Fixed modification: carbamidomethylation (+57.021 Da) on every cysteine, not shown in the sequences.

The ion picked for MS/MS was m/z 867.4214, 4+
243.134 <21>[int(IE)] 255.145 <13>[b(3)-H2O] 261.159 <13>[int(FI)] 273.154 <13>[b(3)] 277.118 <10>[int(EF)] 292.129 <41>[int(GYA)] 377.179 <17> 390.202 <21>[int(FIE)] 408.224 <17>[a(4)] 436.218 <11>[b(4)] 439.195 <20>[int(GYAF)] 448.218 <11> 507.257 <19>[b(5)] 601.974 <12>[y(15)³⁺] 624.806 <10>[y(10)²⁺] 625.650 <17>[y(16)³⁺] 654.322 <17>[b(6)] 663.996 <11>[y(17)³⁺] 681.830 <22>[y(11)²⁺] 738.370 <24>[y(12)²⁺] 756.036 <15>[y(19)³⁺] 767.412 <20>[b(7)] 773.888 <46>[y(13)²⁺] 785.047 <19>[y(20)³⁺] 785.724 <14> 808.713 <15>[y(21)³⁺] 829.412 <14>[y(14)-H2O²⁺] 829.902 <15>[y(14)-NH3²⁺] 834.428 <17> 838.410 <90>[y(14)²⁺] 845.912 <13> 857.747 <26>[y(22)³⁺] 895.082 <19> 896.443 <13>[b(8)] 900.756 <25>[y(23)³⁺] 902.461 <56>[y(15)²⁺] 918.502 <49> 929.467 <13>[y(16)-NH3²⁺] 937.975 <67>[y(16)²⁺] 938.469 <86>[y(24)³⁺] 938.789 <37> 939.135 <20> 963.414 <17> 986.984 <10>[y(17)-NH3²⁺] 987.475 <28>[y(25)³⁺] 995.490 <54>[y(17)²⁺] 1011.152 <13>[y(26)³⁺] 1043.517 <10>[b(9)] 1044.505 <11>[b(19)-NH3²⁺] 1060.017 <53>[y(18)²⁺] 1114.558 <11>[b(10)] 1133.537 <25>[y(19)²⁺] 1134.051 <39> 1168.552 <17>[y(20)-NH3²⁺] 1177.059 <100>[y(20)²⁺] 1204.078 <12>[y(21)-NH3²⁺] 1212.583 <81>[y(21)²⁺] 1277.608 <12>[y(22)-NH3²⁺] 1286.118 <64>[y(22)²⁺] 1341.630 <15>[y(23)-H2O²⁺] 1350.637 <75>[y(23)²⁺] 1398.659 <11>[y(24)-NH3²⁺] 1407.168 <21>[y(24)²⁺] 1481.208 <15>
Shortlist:
1) SKGYAFIEFASFEDAKEALNSCNKREIEGR 99%
Calculated mass: 3465.6623 Da
Mass error: -1.7 ppm
Cleavages seen: 18 of 29
Protein: Nucleolin (NCL, P19338)
Location: 522-551
Observed mass: 3465.656 Da
Stretches of unproven order: S1-G3, S21-R30

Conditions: The analysed material came from Homo sapiens. Sample details: clinical group: rheumatoid arthritis; material: CD14+ monocytes; method: LC-MS/MS Q Exactive. Peptides were generated by digestion with trypsin. Fragmentation = HCD.